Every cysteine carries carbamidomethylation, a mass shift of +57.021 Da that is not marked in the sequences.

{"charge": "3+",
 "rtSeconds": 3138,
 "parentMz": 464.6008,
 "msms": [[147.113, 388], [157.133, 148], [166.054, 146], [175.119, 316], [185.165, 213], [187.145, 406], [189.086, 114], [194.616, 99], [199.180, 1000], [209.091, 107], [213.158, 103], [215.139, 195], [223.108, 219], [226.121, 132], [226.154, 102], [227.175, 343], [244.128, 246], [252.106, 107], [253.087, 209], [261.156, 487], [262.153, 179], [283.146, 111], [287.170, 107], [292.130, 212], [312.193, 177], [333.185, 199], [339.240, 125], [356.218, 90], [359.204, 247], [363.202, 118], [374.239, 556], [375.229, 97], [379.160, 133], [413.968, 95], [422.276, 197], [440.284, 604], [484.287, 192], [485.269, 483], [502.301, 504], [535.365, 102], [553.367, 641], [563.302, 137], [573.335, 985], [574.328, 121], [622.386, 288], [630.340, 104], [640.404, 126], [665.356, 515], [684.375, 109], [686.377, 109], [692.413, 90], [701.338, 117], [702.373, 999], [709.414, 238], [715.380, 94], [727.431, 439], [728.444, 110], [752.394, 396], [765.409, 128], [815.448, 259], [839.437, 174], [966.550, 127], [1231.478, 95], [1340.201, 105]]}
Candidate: KPLTLSSYQINK, 99%
Modified residues: none | Precursor mass error: -1.0 ppm | Cleavages seen: 10 of 11 | Taxon: Cricetulus griseus | Order not fixed by the main ion series: K1-P2
Peak assignments:
553.367	b(5)
440.284	b(4)
374.239	y(3)
665.356	y(5)
502.301	y(4)
261.156	y(2)
485.269	y(4)-17
727.431	b(7)
187.145	LT-28 internal
752.394	y(6)
147.113	y(1)
622.386	b(6)-18
244.128	y(2)-17
709.414	b(7)-18
292.130	YQ internal
333.185	y(5)^2+
422.276	b(4)-18
215.139	LT internal
484.287	y(4)-18
312.193	b(6)-17^2+
839.437	y(7)
379.160	SYQ internal
640.404	b(6)
339.240	b(3)
226.154	b(2)
535.365	b(5)-18

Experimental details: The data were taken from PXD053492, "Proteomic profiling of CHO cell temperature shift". The sample analysed here came from Cricetulus griseus. Recorded for this sample: strain: CHO-K1 (monoclonal antibody producing); material: cells; medium: SFM-II; treatment: 37 °C (no shift). Enzymatic digestion was performed using trypsin. The peptide ions were fragmented by HCD; the mass spectrometer was Orbitrap Eclipse.